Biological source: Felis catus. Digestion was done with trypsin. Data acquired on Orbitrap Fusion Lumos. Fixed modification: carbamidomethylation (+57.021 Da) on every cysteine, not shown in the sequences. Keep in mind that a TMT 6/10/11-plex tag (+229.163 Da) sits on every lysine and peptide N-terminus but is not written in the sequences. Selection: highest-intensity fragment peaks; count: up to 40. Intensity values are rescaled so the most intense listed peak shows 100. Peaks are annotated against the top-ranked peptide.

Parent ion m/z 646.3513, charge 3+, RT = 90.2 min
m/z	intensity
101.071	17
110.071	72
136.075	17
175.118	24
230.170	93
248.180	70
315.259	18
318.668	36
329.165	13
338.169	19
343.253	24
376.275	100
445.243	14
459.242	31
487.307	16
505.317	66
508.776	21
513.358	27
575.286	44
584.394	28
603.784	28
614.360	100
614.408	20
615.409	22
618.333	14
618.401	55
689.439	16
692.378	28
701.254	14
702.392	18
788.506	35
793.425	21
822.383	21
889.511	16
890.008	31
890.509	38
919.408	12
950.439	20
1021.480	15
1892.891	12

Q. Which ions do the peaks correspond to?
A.
- y1 +K, 376.275
- y2 +E, 505.317
- y3 +L, 618.401
- y5 +GL, 788.506
- b6, 822.383
- b7 +Q, 950.439
- b8 +A, 1021.480
- y2-H2O, 487.307
- imm(Q), 101.071
- whole tag, 230.170

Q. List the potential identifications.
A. AGM(ox)STEQAQGLLEK
Confidence in the match: 0.99

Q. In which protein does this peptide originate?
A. DSBA-like thioredoxin domain-containing protein (GSTK1, A0ABI7Y9V5), residues 145 to 158.